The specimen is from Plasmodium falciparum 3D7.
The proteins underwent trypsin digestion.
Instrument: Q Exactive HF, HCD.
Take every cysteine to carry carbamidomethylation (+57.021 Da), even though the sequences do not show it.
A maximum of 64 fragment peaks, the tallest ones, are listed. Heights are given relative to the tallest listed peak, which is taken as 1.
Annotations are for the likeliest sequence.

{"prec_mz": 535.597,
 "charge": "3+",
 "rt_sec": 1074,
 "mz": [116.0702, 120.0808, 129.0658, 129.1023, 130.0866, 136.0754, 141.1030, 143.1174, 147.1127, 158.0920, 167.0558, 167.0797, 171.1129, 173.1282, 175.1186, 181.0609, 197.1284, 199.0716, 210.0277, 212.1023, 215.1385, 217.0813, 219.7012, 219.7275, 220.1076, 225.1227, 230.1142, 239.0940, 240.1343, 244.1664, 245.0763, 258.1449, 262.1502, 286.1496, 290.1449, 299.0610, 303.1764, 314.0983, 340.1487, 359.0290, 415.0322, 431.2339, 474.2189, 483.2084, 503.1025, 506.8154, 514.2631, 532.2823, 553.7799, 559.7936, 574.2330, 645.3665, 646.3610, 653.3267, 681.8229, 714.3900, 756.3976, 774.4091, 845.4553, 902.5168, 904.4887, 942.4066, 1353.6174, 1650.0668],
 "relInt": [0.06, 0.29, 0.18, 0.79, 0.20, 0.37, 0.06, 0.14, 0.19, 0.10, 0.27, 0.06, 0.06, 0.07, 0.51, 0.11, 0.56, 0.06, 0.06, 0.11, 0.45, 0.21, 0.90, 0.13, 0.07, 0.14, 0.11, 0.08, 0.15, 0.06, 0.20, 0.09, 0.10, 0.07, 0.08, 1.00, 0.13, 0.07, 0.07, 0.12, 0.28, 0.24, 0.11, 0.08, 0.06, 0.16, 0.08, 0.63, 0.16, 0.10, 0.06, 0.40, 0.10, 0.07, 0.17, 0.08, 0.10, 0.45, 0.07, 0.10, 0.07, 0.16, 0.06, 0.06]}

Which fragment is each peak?
175.1186  y_1
303.1764  y_2
431.2339  y_3
532.2823  y_4
645.3665  y_5
774.4091  y_6
559.7936  y_9++
681.8229  y_11++
574.2330  b_5
158.0920  y_1-NH3
286.1496  y_2-NH3
756.3976  y_6-H2O
225.1227  b_2-H2O
340.1487  b_3-H2O
942.4066  b_8-H2O
215.1385  a_2
474.2189  ESEK internal

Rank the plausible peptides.
* EIDESEKEITQQR, 0.99

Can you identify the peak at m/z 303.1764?
The peak at m/z 303.1764 is y_2: the last 2 residues (QR), charge 1+.

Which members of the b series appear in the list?
b5.